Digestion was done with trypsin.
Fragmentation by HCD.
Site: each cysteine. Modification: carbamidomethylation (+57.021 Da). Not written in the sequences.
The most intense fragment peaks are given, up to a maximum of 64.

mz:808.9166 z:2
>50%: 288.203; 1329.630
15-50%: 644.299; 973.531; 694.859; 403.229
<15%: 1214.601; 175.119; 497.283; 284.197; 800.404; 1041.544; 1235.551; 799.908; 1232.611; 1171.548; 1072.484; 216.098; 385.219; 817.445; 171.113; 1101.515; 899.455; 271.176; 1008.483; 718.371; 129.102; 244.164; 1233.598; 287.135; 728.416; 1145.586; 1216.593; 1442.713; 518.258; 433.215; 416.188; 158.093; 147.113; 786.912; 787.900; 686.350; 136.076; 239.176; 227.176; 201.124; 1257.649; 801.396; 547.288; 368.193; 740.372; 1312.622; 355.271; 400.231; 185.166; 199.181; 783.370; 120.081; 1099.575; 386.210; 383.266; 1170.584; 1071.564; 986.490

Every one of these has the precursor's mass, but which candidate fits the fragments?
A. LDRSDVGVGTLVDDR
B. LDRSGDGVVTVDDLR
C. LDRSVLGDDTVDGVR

B (LDRSGDGVVTVDDLR). For the b and y ions, the match counts are 9 for A, 17 for B and 6 for C.

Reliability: 99%
Identified fragments:
158.09: y1-NH3
175.12: y1
201.12: a2
271.18: y2-NH3
288.20: y2
368.19: b3-NH3
385.22: b3
403.23: y3
416.19: internal DRSG
518.26: y4
644.30: b6
686.35: y13-NH3++
694.86: y13++
718.37: y6
783.37: b8-NH3
799.91: p-H2O++
800.40: p-H2O++ isotope
817.45: y7
899.46: b9
973.53: y9
1099.58: b11
1145.59: y11
1214.60: b12
1232.61: y12
1329.63: b13
1442.71: b14